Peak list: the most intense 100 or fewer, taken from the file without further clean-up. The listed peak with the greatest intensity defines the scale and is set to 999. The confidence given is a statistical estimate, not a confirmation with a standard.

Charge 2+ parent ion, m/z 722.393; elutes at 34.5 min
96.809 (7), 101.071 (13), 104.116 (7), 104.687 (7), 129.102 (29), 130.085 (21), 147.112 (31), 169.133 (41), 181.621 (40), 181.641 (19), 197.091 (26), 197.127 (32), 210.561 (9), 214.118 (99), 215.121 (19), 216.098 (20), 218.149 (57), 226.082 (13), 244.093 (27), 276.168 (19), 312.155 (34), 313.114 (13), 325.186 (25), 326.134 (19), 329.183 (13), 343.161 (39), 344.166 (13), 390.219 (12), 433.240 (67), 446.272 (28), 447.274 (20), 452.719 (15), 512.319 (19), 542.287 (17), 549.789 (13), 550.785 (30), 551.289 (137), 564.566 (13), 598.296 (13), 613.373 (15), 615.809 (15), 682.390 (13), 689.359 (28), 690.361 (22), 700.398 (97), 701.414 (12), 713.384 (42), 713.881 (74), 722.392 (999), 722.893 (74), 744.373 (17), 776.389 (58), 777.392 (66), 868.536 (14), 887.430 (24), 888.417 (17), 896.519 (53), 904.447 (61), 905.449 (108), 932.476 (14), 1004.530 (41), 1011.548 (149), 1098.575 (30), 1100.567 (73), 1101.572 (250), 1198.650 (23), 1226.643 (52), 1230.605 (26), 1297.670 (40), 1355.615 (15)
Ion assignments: y1 +K at 147.11, y2 +A at 218.15, y4 +SQ at 433.24, y9 at 932.48, b4 at 512.32, b5 +T at 613.37, b6 +S at 700.40, b8 +PV at 896.52, b9 +D at 1011.55, b10 +S at 1098.58, b10 2+ at 549.79, b11 +Q at 1226.64, b12 +A at 1297.67, y1-H2O at 129.10, y1-NH3 at 130.09, y3-NH3 at 329.18, b6-H2O at 682.39, b7-H2O 2+ at 390.22, prec-H2O 2+ at 713.38, prec-NH3 2+ at 713.88, prec 2+ at 722.39, int(PVD) at 312.16, immonium Q at 101.07, prec 2+ M+1 at 722.89
Hits: {"RLLETSPVDSQAK": 0.99}
Elemental formula: C61H106N18O22
Bonds covered: 8 of 12
Observed mass: 1442.771 Da
Order taken from the database: R1-E4, P7-V8
Probable second peptide in the scan: VNEPVQSNEGLTR/2 at m/z 721.86, with b2 at 214.12, y2 at 276.17, b3 at 343.16, y4 at 446.27, y6 at 689.36, y7 at 776.39, y8 at 904.45, y10 at 1100.57

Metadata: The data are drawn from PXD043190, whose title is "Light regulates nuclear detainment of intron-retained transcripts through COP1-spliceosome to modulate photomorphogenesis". Origin (species): Arabidopsis thaliana. Recorded for this sample: genotype: DCS1 overexpression (YFP tag); treatment: immunoprecipitation bait DCS1 (YFP tag). Cleaved with trypsin. Measured on Orbitrap Fusion (HCD).